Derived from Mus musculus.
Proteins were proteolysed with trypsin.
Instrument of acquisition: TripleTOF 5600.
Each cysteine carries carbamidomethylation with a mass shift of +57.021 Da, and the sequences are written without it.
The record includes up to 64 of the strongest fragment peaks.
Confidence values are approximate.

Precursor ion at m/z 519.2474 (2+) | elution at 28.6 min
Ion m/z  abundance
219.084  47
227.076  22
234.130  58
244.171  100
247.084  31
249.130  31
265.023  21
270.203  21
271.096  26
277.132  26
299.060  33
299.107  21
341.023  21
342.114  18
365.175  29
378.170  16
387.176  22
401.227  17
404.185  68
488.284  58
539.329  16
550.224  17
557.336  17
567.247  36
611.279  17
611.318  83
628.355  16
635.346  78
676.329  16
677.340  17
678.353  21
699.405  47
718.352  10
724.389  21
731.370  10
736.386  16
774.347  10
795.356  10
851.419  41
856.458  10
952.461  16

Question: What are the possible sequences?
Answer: ADDTFEALR (0.99)

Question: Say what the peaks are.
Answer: 488.284 = y4 | 550.224 = b5 | 635.346 = y5 | 736.386 = y6 | 851.419 = y7

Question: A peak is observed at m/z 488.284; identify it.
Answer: The ion y4 gives the peak at m/z 488.284; it corresponds to the last 4 residues (EALR), charge 1+.